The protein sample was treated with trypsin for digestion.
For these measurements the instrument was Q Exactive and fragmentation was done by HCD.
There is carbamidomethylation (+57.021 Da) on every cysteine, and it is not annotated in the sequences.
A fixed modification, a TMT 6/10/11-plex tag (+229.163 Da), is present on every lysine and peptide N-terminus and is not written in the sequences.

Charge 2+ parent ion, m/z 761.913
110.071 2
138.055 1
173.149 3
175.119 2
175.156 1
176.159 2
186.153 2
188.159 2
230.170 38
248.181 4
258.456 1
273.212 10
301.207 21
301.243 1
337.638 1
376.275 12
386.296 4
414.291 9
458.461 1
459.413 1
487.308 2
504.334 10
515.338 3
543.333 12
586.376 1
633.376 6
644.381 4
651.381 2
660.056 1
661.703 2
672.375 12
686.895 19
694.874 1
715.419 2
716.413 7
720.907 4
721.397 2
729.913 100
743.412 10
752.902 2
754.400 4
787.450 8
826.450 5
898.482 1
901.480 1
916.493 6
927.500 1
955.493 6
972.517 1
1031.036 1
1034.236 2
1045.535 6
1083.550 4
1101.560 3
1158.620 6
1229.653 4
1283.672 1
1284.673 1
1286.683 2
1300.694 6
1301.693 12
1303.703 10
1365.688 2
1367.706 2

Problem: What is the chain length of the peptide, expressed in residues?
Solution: The peptide has 9 residues.

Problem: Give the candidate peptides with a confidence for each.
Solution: ALEEAM[+15.9949]EQK - secure

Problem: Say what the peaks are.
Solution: 230.170 = whole tag | 273.212 = a1 | 301.207 = b1 | 376.275 = y1 | 386.296 = a2 | 414.291 = b2 | 487.308 = y2-NH3 | 504.334 = y2 | 515.338 = a3 | 543.333 = b3 | 633.376 = y3 | 644.381 = a4 | 672.375 = b4 | 715.419 = a5 | 716.413 = y4-CH4SO | 729.913 = parent-CH4SO^2 | 743.412 = b5 | 752.902 = parent-H2O^2 | 787.450 = y5-CH4SO | 826.450 = b6-CH4SO | 916.493 = y6-CH4SO | 955.493 = b7-CH4SO | 1045.535 = y7-CH4SO | 1083.550 = b8-CH4SO | 1158.620 = y8-CH4SO

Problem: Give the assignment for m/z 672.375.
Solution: m/z 672.375 = b4; the first 4 residues (ALEE), charge 1+.